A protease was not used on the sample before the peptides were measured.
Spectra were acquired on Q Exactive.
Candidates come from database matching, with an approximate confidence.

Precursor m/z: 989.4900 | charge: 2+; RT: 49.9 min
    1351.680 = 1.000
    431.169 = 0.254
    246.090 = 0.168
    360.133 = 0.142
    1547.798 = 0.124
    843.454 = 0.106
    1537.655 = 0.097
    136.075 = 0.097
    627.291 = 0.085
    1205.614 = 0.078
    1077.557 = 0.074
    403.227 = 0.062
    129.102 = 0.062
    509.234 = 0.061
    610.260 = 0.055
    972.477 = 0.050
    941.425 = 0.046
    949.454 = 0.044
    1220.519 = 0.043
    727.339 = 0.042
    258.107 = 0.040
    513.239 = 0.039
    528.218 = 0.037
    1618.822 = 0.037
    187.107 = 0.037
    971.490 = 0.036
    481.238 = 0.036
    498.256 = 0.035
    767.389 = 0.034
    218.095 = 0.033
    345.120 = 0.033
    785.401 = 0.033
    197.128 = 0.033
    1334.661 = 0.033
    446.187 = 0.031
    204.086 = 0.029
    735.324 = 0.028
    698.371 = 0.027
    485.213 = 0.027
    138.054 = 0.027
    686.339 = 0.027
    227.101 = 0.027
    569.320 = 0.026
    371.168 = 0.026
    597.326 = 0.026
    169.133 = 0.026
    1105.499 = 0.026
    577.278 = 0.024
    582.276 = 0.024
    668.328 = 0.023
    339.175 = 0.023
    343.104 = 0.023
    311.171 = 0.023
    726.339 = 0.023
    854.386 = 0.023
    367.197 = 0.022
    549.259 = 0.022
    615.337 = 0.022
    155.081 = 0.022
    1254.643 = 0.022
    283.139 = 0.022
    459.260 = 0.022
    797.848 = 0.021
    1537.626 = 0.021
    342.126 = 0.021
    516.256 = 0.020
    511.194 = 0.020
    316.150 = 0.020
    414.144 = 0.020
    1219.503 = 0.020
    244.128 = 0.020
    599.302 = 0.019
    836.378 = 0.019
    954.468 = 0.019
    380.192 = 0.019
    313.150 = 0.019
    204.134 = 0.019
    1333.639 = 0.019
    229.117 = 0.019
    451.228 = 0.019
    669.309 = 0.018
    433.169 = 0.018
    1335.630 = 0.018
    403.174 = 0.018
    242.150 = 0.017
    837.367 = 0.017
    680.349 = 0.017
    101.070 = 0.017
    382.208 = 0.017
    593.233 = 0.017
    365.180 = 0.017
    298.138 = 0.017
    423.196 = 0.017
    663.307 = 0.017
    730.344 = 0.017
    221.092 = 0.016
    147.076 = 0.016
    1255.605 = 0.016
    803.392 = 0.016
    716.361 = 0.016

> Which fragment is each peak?
y(1) 147.076, y(3) 403.227, y(7) 843.454, y(12) 1351.680, y(14) 1547.798, b(2) 246.090, b(3) 360.133, b(4) 431.169, b(5) 528.218, b(6) 627.291, y(2)-NH3 258.107, y(12)-NH3 1334.661, b(3)-H2O 342.126, b(3)-NH3 343.104, b(4)-NH3 414.144, b(5)-NH3 511.194, b(6)-NH3 610.260, a(2) 218.095, a(4) 403.174, internal PV-CO 169.133, internal PV 197.128, internal EP 227.101, internal NAP 283.139, internal PPAN 380.192, internal NAPV 382.208, internal PPANE 509.234, imm(Q) 101.070

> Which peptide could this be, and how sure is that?
NMNAPVPPANEPETLKQQ - high

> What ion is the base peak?
m/z 1351.680 is identified as y(12), representing the last 12 residues (PPANEPETLKQQ), charge 1+.

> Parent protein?
Caprin-1 (Caprin1, Q60865), residues 519 to 536.